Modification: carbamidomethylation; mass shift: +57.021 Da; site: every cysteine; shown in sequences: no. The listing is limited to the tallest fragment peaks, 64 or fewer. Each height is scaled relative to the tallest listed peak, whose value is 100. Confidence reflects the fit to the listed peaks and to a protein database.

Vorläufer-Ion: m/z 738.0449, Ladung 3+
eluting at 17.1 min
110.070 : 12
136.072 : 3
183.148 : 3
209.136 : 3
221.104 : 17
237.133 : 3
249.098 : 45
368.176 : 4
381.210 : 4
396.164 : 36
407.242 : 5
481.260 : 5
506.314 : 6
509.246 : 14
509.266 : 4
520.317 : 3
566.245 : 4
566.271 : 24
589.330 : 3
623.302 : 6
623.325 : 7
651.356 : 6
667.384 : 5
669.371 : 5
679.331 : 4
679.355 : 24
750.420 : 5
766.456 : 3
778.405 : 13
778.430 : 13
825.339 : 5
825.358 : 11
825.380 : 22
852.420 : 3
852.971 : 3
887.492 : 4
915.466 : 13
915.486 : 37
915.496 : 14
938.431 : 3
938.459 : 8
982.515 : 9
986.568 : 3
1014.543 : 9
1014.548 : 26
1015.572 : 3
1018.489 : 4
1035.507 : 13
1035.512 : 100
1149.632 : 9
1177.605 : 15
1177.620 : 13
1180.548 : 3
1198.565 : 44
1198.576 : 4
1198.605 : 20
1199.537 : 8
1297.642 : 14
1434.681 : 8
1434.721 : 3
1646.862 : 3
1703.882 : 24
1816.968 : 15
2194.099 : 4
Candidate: (-17.03)-QHFLGLVHVYPISDNQSFK
Probability: 99%
Competing matches: none found
Modifications: cyclisation to pyroglutamate on the N-terminus | Formula: C104H150N26O28 | Monoisotopic mass: 2211.1113 Da | Mass error: +0.7 ppm | Matched intensity: 66% | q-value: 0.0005 | Order taken from the database: Q1-H2, S13-D14, S17-K19
Fragment matches: 110.07 [H immonium] | 221.10 [a2] | 237.13 [int VH] | 249.10 [b2] | 368.18 [a3] | 381.21 [y3] | 396.16 [b3] | 407.24 [int GLVH] | 509.25 [b4] | 509.27 [y4] | 566.27 [b5] | 623.33 [y5] | 679.36 [b6] | 778.43 [b7] | 825.38 [y7] | 852.42 [b15^2] | 887.49 [a8] | 915.49 [b8] | 938.46 [y8] | 982.52 [y17^2] | 1014.55 [b9] | 1018.49 [y9-NH3] | 1035.51 [y9] | 1177.62 [b10] | 1180.55 [y10-H2O] | 1198.58 [y10] | 1297.64 [y11] | 1434.68 [y12] | 1646.86 [y14] | 1703.88 [b15] | 1816.97 [y16]

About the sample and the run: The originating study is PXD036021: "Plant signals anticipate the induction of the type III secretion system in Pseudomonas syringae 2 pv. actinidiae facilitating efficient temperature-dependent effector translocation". The biological source of the sample is Pseudomonas syringae. Sample details: material: culture supernatant (secretome); medium: hrp-inducing minimal medium (HIM). The peptides result from digestion with trypsin. Acquisition instrument: TripleTOF 5600.